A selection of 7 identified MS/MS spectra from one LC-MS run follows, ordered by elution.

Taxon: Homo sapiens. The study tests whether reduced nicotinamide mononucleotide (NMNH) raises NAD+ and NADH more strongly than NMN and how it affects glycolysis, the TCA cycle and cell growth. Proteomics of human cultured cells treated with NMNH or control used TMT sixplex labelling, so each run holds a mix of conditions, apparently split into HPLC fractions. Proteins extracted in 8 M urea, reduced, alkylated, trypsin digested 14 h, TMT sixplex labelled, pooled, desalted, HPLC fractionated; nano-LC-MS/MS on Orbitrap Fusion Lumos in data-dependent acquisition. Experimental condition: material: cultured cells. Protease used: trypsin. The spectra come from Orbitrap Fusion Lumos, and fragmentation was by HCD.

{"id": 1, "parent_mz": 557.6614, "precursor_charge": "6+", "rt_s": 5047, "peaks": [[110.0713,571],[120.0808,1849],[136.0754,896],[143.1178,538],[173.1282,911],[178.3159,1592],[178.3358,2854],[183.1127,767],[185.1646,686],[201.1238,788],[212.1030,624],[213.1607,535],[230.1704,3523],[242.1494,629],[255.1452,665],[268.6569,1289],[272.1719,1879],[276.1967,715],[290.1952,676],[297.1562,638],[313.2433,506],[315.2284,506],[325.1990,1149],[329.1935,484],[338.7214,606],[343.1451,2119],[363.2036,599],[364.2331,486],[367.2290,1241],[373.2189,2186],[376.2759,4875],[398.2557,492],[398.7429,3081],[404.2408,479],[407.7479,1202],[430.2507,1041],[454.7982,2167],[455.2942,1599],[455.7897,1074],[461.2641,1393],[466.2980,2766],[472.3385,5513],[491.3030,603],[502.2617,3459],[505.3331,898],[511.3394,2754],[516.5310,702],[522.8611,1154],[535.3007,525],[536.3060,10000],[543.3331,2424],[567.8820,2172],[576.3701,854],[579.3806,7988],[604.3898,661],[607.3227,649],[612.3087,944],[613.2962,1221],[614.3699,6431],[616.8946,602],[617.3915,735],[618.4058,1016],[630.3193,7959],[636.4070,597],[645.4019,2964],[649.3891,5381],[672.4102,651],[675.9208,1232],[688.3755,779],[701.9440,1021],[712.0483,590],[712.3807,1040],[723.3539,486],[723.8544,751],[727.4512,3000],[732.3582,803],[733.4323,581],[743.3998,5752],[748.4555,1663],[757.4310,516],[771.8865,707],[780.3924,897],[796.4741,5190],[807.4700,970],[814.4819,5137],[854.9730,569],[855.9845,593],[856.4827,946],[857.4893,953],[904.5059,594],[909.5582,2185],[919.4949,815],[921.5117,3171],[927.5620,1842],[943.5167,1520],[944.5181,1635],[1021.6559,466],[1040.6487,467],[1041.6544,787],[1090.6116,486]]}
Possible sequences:
1. [TMT6plex]-RPNVVLLLTDDQDEVLGGMTPLK[TMT6plex]K[TMT6plex] at M+2, probability 0.98
Bonds covered: 15 of 23; From protein: N-acetylglucosamine-6-sulfatase (GNS, P15586); Observed mass: 3339.925 Da (M+2 peak); Order not fixed by the main ion series: R1-V5, Q12-D13, G18-M19, P21-K23
Fragment matches:
- y6-H2O++, 579.3806
- y4++, 472.3385
- y1, 376.2759
- cleaved tag, 230.1704
- y8++, 645.4019
- b2-NH3, 466.2980
- b7++, 511.3394
- b8++, 567.8820
- b6++, 454.7982
- b10++, 675.9208
- y5++, 522.8611
- y9++, 701.9440
- b9++, 618.4058
- b14++, 919.4949
- y7++ isotope, 617.3915
- y7++, 616.8946
- int(PNVVLL), 636.4070
- b11++, 733.4323
- b13++, 854.9730
- y4+++, 315.2284
- b5++, 398.2557

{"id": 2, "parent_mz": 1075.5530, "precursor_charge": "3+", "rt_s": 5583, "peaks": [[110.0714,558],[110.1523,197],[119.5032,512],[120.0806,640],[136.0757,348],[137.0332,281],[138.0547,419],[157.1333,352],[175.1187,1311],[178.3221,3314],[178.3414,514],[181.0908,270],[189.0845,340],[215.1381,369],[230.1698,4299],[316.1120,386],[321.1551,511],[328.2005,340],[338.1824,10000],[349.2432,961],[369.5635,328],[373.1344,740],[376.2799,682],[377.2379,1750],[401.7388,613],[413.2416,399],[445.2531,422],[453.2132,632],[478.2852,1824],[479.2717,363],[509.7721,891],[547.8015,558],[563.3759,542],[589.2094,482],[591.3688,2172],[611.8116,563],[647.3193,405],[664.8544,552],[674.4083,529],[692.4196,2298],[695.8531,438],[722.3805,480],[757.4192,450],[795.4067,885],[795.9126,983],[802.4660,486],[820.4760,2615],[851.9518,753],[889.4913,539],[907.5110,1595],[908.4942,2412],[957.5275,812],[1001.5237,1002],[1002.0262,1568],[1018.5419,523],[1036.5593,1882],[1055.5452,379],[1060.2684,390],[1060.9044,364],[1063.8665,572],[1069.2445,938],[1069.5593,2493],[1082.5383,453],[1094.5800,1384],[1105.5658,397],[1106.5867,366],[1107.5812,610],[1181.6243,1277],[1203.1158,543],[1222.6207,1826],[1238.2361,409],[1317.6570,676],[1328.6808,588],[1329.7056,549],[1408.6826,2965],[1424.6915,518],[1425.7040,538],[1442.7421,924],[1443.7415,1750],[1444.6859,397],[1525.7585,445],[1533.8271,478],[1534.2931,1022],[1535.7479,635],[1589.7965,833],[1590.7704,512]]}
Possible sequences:
1. [TMT6plex]-FTLTQSEADADILFNFSHFK[TMT6plex]DYR at M+1, probability 0.99
Bonds covered: 20 of 22; From protein: Tubulin--tyrosine ligase-like protein 12 (TTLL12, Q14166); Observed mass: 3223.637 Da (M+1 peak); Order not fixed by the main ion series: A10-D11, F19-K20
Fragment matches:
- y2, 338.1824
- cleaved tag, 230.1698
- b11, 1408.6826
- b5, 820.4760
- p-NH3+++, 1069.5593
- y12++, 908.4942
- b4, 692.4196
- b3, 591.3688
- b7, 1036.5593
- b9, 1222.6207
- b2, 478.2852
- b1, 377.2379
- b21++, 1443.7415
- b6, 907.5110
- y14++ isotope, 1002.0262
- y6, 1094.5800
- y1, 175.1187
- y7, 1181.6243
- y14++, 1001.5237
- y10++ isotope, 795.9126
- a1, 349.2432
- y9, 1442.7421
- y10++, 795.4067
- y10, 1589.7965
- y5, 957.5275
- y11++, 851.9518
- int(ADAD), 373.1344
- immonium F, 120.0806
- y3, 453.2132
- b8, 1107.5812
- y8, 1328.6808
- immonium H, 110.0714
- y6++, 547.8015
- y8++, 664.8544
- a3, 563.3759
- b6-H2O, 889.4913
- y9-NH3, 1425.7040
- b4-H2O, 674.4083
- b7-H2O, 1018.5419
- y2-NH3, 321.1551
- b5-H2O, 802.4660
- int(HFK[TMT6plex]D), 757.4192
- int(ADIL), 413.2416
- int(EAD), 316.1120
- int(TL), 215.1381
- y5++, 479.2717
- immonium Y, 136.0757

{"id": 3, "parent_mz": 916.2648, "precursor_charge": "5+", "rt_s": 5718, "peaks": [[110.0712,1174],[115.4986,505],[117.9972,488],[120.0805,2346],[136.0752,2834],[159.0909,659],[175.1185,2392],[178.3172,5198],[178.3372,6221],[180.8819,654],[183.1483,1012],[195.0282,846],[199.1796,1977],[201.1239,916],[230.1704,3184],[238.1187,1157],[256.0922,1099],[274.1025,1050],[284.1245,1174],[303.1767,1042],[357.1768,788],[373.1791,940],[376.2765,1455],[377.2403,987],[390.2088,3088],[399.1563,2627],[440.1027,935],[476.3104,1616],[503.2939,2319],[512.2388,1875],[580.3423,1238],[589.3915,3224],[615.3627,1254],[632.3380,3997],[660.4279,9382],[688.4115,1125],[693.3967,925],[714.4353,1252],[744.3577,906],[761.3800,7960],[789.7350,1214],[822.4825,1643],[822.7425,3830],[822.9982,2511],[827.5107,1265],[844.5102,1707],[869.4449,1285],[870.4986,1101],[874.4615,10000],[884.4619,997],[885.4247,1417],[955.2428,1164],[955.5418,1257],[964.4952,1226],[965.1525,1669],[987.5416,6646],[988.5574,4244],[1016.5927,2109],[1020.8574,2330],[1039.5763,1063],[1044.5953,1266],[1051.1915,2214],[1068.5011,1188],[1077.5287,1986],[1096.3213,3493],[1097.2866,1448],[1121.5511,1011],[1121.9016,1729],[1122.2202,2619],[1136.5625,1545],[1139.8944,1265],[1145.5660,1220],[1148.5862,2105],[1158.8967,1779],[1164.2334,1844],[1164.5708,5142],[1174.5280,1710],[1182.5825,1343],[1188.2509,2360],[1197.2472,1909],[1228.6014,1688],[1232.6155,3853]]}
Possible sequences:
1. [TMT6plex]-FVLAPSATPAEAFIQHDETRDHVEVC[Carbamidomethyl]PDAGVIIEELSQR at M+1, probability 0.90
Bonds covered: 17 of 38; From protein: Protein arginine methyltransferase NDUFAF7, mitochondrial (NDUFAF7, Q7L592); Observed mass: 4576.288 Da (M+1 peak); Order not fixed by the main ion series: P5-S6, A7-T8, P9-E24, V25-D28, A29-G30
Fragment matches:
- y7, 874.4615
- b4, 660.4279
- y6, 761.3800
- y8, 987.5416
- b30+++ isotope, 1164.5708
- y5, 632.3380
- b3, 589.3915
- cleaved tag, 230.1704
- y3, 390.2088
- y1, 175.1185
- immonium F, 120.0805
- y4, 503.2939
- b8, 1016.5927
- b31+++, 1197.2472
- b30+++, 1164.2334
- b6, 844.5102
- b2, 476.3104
- b24+++, 964.4952
- immonium H, 110.0712
- int(PDA), 284.1245
- y2, 303.1767
- b28+++, 1121.5511
- b1, 377.2403
- y3-NH3, 373.1791
- y6-NH3, 744.3577
- int(PSAT), 357.1768

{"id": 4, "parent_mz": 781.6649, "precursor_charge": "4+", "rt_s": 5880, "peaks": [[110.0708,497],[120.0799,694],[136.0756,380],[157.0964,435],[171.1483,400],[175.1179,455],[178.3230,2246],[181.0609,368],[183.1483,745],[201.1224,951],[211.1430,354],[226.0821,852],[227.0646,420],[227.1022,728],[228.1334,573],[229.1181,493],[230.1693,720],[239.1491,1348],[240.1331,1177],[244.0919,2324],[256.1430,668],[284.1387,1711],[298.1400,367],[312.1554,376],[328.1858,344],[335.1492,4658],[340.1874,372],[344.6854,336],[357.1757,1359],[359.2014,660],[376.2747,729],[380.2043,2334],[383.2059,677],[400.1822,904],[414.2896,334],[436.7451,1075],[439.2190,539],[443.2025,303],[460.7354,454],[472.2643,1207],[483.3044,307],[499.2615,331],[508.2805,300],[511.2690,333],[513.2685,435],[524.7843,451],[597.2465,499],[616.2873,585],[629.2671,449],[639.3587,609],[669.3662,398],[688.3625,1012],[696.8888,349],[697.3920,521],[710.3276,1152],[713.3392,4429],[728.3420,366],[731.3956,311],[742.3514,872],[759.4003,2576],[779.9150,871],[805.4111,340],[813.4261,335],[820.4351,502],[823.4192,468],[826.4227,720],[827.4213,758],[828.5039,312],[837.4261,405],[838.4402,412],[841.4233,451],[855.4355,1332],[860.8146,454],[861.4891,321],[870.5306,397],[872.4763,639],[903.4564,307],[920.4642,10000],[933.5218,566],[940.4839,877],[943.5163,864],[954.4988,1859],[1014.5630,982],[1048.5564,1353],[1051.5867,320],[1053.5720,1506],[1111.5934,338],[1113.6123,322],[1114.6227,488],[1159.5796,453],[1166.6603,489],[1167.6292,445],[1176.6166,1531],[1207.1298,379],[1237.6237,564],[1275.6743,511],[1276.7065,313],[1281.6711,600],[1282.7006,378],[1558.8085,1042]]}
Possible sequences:
1. [TMT6plex]-AIC[Carbamidomethyl]NALAAVETPEITSALNQLPPC[Carbamidomethyl]PSR at M+1, probability 0.85
2. something else, probability 0.15
Bonds covered: 13 of 26; From protein: Phosphatidylinositol 4-phosphate 3-kinase C2 domain-containing subunit beta (PIK3C2B, O00750); Observed mass: 3122.630 Da (M+1 peak); Order not fixed by the main ion series: A1-I2, C3-N4, E10-N19, P23-C24, P25-S26
Fragment matches:
- y6, 713.3392
- b5, 759.4003
- y8, 954.4988
- y6++, 357.1757
- b4, 688.3625
- b8, 1014.5630
- b7, 943.5163
- y7 isotope, 827.4213
- cleaved tag, 230.1693
- y7, 826.4227
- y3, 359.2014
- b6, 872.4763
- y5, 616.2873
- b9 isotope, 1114.6227
- y1, 175.1179
- b2, 414.2896
- b9, 1113.6123

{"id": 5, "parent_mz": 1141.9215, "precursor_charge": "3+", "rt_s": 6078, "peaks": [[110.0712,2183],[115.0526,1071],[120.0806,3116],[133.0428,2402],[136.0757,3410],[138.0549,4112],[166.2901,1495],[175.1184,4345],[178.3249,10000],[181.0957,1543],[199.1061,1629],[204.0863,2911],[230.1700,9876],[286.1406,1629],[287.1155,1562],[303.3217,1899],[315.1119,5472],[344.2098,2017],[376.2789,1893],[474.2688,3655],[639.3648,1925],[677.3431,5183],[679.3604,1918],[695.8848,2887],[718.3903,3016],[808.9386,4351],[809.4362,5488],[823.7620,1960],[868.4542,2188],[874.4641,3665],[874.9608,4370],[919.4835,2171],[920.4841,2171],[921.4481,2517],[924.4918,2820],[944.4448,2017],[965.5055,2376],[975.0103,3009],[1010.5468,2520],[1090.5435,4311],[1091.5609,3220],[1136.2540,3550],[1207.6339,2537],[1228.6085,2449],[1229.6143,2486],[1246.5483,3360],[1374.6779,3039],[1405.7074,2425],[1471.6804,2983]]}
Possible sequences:
1. [TMT6plex]-NFADLEK[TMT6plex]NPEMVTAWQGLSDMLPTTR at M+1, probability 0.90
Bonds covered: 10 of 25; From protein: Regulatory-associated protein of mTOR (RPTOR, Q8N122); Observed mass: 3422.743 Da (M+1 peak); Order not fixed by the main ion series: F2-D4, L5-E6, K7-N8, P9-E10, V12-Q16, G17-D20, M21-L22, P23-T25
Fragment matches:
- cleaved tag, 230.1700
- b10++ isotope, 809.4362
- b4, 677.3431
- b11++ isotope, 874.9608
- b10++, 808.9386
- y1, 175.1184
- y10, 1090.5435
- b11++, 874.4641
- y4, 474.2688
- immonium F, 120.0806
- y6, 718.3903
- b8++, 695.8848
- b13-H2O++, 965.5055
- b6, 919.4835
- b6 isotope, 920.4841
- b1, 344.2098

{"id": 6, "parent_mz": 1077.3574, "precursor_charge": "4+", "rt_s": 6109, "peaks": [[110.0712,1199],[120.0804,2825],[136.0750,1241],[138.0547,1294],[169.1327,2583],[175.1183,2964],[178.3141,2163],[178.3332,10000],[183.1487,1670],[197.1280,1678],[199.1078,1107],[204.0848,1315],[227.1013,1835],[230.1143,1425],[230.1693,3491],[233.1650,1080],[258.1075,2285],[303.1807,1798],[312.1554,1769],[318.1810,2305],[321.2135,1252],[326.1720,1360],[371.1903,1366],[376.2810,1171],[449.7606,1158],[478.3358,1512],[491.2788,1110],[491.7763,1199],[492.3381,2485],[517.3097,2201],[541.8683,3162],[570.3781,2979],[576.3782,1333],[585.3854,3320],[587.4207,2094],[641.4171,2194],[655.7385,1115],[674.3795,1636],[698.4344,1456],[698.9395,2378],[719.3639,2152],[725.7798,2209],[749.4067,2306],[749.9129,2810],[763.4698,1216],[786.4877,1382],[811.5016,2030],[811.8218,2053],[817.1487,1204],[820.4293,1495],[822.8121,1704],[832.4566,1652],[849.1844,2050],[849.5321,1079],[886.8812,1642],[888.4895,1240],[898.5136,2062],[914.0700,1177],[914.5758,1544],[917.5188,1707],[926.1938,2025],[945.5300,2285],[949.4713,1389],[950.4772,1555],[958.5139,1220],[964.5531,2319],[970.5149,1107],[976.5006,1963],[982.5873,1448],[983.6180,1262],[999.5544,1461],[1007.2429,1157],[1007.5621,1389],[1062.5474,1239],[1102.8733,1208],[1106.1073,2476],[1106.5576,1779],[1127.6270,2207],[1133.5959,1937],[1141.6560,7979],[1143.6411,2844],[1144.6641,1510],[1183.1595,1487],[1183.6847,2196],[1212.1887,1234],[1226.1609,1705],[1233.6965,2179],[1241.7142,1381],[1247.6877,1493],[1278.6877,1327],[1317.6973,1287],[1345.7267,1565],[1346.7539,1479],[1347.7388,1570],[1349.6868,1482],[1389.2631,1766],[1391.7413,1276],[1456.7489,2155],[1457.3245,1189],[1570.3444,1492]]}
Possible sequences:
1. [TMT6plex]-K[TMT6plex]PVSIVSPEPGTTRDVLETPVDLAGFPVLLSDTAGLR at M+1, probability 0.90
Bonds covered: 13 of 36; From protein: 5-taurinomethyluridine-[tRNA] synthase subunit GTPB3, mitochondrial (GTPBP3, Q969Y2); Observed mass: 4305.400 Da (M+1 peak); Order not fixed by the main ion series: P2-I5, P8-E9, P10-D22, L23-A24, G25-F26, P27-V28, S31-D32, T33-L36
Fragment matches:
- y11, 1141.6560
- cleaved tag, 230.1693
- b7++, 585.3854
- b6++, 541.8683
- y1, 175.1183
- immonium F, 120.0804
- b5++, 492.3381
- b9++ isotope, 698.9395
- y9, 945.5300
- y5, 517.3097
- y7, 719.3639
- b1, 587.4207
- b22+++, 926.1938
- int(PVD), 312.1554
- y8, 832.4566
- y13, 1345.7267
- b9++, 698.4344
- int(TAG), 230.1143
- b7-H2O++, 576.3782

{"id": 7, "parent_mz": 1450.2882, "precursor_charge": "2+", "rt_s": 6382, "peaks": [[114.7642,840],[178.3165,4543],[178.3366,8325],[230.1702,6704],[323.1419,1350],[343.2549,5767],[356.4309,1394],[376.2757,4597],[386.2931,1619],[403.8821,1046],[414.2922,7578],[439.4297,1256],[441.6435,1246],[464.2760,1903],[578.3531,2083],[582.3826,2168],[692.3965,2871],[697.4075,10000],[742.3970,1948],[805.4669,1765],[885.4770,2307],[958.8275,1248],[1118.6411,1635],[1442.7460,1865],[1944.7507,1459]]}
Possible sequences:
1. [TMT6plex]-LAPAN[Deamidated]GMPTGENVISVAELINAMK[TMT6plex], probability 0.90
Mass error: +0.6 ppm; Bonds covered: 9 of 23; From protein: Mitochondrial proton/calcium exchanger protein (LETM1, O95202); Observed mass: 2898.562 Da; Order not fixed by the main ion series: P3-A4, G6-M7, P8-V16, A17-I20, A22-M23
Fragment matches:
- b5, 697.4075
- b2, 414.2922
- cleaved tag, 230.1702
- b1, 343.2549
- y1, 376.2757
- y4, 692.3965
- b7, 885.4770
- b4, 582.3826
- y3, 578.3531
- y8, 1118.6411
- a2, 386.2931